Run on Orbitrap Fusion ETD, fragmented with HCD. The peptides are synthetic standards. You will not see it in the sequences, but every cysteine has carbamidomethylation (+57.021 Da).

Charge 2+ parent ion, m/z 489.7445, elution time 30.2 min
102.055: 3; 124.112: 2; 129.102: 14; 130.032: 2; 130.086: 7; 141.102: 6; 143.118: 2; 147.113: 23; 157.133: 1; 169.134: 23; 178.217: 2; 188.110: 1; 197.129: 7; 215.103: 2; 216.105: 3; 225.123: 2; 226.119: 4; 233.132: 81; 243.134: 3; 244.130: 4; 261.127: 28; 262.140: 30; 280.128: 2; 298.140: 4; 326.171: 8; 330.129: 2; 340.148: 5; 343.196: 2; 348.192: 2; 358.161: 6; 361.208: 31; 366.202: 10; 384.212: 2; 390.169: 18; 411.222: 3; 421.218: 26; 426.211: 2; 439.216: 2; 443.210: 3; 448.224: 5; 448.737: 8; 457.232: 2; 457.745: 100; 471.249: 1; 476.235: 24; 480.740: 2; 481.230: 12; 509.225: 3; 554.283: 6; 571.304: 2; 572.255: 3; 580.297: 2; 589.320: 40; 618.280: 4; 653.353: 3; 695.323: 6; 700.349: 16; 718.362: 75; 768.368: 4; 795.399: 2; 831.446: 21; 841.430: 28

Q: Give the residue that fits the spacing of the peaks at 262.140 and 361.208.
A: Peak-to-peak difference 99.068; matches valine (V), residue mass 99.068.

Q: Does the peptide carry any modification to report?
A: Yes, this peptide has oxidation on M1.

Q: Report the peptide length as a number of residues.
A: 8 residues long.

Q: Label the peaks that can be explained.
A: 147.113: y1 +K, 262.140: y2 +D, 361.208: y3 +V, 476.235: y4 +D, 589.320: y5 +L, 718.362: y6 +E, 831.446: y7 +L, 261.127: b2 +M[+15.9949]L, 390.169: b3 +E, 618.280: b5 +LD, 129.102: y1-H2O, 130.086: y1-NH3, 244.130: y2-H2O, 343.196: y3-H2O, 571.304: y5-H2O, 700.349: y6-H2O, 197.129: b2-CH4SO, 326.171: b3-CH4SO, 554.283: b5-CH4SO, 653.353: b6-CH4SO, 233.132: a2, 457.745: parent-CH4SO²⁺, 480.740: parent-H2O²⁺, 481.230: parent-NH3²⁺, 215.103: DV internal, 225.123: LE-H2O internal, 243.134: LE internal, 330.129: DVD internal, 340.148: ELD-H2O internal, 358.161: ELD internal, 443.210: LDVD internal, 457.232: ELDV internal, 471.249: LELD internal, 102.055: imm. E

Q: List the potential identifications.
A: M[+15.9949]LELDVDK, 99%

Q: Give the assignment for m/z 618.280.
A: Peak at m/z 618.280, assigned b5: the first 5 residues (MLELD), charge 1+.

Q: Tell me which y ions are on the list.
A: y1, y2, y3, y4, y5, y6 and y7.

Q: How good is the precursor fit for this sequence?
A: The computed m/z is 489.7443; the error is therefore +0.5 ppm.